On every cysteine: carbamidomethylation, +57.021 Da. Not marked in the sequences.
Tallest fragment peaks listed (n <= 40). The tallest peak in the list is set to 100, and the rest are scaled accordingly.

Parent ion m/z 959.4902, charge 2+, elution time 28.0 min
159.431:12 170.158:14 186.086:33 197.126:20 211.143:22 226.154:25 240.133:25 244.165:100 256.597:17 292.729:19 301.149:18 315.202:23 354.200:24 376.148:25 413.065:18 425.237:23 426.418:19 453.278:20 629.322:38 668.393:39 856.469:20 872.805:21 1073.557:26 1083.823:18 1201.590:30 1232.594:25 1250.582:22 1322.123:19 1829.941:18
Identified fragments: {"244.17": "y2 +PK", "315.20": "y3 +A", "668.39": "y6 +PLE(me)", "856.47": "y8 +ST", "1201.59": "y11 +ETD", "1250.58": "b11", "226.15": "y2-H2O", "240.13": "b2-NH3", "453.28": "b4-CH4SO", "1232.59": "b11-H2O", "354.20": "int PLE(me)", "425.24": "int PLE(me)A"}
Likeliest peptide: KQIM(ox)SIETDSTPLE(me)APK
P(correct): 40%
Measured neutral mass: 1916.966 Da

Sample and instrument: Derived from Flavobacterium johnsoniae UW101. Sample details: strain: UW101; material: soluble fraction; extract: SDS-PAGE gel bands, trypsin digest. The digest was prepared with trypsin. Data acquired on Orbitrap Fusion Lumos.